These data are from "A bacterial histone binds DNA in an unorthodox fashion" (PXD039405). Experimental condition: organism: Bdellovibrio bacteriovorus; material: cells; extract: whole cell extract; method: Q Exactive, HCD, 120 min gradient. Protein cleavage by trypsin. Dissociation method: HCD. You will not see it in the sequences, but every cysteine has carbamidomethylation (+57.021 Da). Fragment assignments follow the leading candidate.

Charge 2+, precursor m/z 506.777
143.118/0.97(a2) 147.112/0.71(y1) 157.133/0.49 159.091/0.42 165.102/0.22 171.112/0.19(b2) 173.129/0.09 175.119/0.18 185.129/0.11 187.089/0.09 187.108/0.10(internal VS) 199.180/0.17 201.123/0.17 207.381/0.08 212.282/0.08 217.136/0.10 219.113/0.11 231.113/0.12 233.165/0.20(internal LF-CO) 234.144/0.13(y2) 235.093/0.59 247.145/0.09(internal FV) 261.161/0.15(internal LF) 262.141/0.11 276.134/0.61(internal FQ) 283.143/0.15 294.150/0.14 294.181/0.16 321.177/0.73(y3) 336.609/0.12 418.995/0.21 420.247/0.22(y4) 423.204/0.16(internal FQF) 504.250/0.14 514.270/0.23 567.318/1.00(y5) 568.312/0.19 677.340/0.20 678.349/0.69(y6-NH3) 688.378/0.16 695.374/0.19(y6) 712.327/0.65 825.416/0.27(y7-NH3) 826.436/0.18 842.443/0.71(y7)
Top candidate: GLFQFVSSK (prob. 99%)
Theoretical neutral mass: 1011.5389 Da; Share of listed intensity explained: 56%; Backbone bonds with an ion: 7 of 8; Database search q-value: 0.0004; Measured neutral mass: 1011.539 Da